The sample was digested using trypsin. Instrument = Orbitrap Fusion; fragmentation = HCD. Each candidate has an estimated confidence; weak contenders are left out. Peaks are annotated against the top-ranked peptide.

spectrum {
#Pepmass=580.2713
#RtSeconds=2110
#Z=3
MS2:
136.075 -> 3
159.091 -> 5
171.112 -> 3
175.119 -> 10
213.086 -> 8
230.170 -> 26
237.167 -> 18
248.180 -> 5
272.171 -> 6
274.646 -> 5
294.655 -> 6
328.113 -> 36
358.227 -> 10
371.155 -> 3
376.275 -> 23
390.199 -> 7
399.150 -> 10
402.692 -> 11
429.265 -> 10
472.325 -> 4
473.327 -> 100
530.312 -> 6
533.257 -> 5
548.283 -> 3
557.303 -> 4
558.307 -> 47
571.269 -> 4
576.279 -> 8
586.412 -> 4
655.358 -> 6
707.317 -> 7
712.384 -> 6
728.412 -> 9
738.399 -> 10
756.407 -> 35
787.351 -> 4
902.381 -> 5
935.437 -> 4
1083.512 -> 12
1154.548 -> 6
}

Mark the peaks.
y(1) at 175.119, y(2) at 272.171, y(4)++ at 294.655, y(6)++ at 402.692, b(1) at 390.199, b(2) at 576.279, b(3) at 707.317, b(5) at 935.437, y(4)-NH3 at 571.269, y(6)-NH3 at 787.351, y(7)-NH3 at 902.381, a(2) at 548.283, W immonium at 159.091, whole tag at 230.170

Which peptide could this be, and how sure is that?
1) (tmt)-C(cam)WMIDSEC(cam)RPR (0.99)

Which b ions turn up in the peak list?
b1, b2, b3 and b5.

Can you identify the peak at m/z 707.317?
At m/z 707.317: b(3), corresponding to the first 3 residues (CWM), charge 1+.

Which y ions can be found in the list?
y1, y2, y4 and y6.